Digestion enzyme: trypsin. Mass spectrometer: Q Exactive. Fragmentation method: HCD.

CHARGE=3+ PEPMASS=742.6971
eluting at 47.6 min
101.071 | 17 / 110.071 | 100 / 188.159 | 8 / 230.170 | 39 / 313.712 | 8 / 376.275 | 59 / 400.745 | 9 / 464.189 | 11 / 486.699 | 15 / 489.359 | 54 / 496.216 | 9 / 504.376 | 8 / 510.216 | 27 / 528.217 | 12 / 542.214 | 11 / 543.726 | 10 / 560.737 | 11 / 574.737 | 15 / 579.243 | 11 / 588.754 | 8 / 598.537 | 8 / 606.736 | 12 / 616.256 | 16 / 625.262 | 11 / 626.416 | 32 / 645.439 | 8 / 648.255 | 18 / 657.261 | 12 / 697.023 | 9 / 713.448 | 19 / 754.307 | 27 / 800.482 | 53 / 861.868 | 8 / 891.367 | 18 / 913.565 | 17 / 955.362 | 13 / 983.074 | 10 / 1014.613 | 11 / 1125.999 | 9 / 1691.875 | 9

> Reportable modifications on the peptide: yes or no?
Reportable modification: yes; a TMT 6/10/11-plex tag on the N-terminus, oxidation on M2, methylthio (MMTS) blocking on C3 and a TMT 6/10/11-plex tag on K14.

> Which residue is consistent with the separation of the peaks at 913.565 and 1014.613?
Peak-to-peak difference 101.048; matches threonine (T), residue mass 101.048.

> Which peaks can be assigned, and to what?
101.071,Q immonium
110.071,H immonium
230.170,cleaved tag
313.712,y3++
376.275,y1+
400.745,y5++
489.359,y2+
496.216,internal HQET
542.214,b6++
606.736,b7++
625.262,b3-CH4SO+
626.416,y3+
648.255,b8-H2O++
657.261,b8++
713.448,y4+
754.307,b4-CH4SO+
800.482,y5+
891.367,b5-CH4SO+
913.565,y6+
955.362,b5+
1014.613,y7+

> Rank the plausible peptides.
[+229.1629]-YM[+15.9949]C[+45.9877]EHQETISSHLK[+229.1629]
ID confidence: 99%

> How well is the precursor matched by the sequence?
We calculate m/z 742.6968, so the error is +0.4 ppm.

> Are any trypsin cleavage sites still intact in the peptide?
Zero missed sites.

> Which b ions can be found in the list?
b5, b6, b7 and b8.

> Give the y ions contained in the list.
y1, y2, y3, y4, y5, y6 and y7.